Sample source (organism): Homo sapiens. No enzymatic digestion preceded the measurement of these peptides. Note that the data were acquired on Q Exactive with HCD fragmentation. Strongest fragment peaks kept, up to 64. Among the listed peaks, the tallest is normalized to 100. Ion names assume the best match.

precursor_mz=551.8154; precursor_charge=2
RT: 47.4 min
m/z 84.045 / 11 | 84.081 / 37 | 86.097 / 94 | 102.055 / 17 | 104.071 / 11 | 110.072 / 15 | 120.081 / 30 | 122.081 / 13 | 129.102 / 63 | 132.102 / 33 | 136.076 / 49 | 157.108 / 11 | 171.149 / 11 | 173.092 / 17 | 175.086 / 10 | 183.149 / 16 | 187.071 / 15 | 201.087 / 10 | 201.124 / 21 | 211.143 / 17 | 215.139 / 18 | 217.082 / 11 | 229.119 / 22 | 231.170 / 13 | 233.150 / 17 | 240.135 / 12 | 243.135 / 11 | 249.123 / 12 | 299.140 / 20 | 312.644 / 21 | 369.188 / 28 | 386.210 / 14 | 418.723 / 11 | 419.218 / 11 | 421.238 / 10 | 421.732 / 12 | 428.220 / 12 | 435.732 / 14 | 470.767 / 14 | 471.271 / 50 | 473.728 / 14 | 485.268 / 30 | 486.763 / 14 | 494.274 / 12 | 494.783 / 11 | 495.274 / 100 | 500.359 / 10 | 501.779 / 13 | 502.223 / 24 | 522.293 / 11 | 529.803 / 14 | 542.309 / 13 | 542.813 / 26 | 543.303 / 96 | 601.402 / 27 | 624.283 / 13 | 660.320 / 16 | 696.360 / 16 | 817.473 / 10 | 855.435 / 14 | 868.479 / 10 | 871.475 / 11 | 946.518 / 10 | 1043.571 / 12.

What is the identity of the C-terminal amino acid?
Leucine or isoleucine (L/I)

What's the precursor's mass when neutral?
Applying (m/z − 1.00728) × 2 yields 1101.616 Da.

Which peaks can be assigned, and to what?
543.303	precursor-NH3^2
86.097	immonium L/I
132.102	y1
601.402	y5
542.813	precursor-H2O^2
502.223	b4
102.055	immonium E
855.435	b7-NH3
386.210	b6^2
231.170	y2
428.220	b7-NH3^2
84.045	immonium E-H2O
817.473	y7
946.518	y8

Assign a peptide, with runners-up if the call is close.
RESELRTVL
Assignment confidence: 99%
Other possibilities: none

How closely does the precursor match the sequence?
Expected m/z 551.8144; deviation +1.8 ppm.

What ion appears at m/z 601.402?
You are looking at y5 at m/z 601.402, which corresponds to the last 5 residues (LRTVL), charge 1+.